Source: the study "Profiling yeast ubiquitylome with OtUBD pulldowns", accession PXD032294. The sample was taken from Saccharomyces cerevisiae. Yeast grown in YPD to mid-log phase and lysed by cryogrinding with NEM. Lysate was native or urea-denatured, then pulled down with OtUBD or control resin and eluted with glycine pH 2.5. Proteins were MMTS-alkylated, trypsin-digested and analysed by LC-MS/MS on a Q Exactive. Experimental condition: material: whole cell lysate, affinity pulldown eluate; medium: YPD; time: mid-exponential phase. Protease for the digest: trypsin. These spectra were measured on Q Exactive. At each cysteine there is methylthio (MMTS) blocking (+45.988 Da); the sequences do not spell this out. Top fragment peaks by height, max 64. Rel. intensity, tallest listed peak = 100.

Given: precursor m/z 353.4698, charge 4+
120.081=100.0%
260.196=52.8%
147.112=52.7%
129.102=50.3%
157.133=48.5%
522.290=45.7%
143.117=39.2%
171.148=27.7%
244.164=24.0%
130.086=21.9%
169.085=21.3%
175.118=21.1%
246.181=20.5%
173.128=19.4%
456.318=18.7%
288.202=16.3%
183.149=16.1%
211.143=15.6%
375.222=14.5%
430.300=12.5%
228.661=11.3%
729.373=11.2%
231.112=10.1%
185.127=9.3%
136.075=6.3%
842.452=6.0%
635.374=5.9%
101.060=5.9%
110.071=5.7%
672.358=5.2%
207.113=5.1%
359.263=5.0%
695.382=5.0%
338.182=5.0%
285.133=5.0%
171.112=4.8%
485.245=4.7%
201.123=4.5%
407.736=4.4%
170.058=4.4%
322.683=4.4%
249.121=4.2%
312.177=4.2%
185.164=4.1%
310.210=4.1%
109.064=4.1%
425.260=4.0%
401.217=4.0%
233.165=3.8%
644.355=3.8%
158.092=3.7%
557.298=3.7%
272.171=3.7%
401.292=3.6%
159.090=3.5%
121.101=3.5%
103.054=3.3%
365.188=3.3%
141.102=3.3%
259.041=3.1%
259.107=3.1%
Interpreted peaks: 147.11 -> y1 +K | 246.18 -> y2 +V | 359.26 -> y3 +I | 456.32 -> y4 +P | 228.66 -> y4^2 | 171.11 -> b2 +GI | 672.36 -> b7 | 729.37 -> b8 +G | 365.19 -> b8^2 | 842.45 -> b9 +L | 129.10 -> y1-18 | 130.09 -> y1-17 | 143.12 -> a2 | 644.36 -> a7 | 310.21 -> int. PIV | 110.07 -> imm. H
Best hit: GIAVHHGGLLPIVK
Confidence: very high
Mods: none; Formula: C66H111N19O15; Precursor error: -0.4 ppm; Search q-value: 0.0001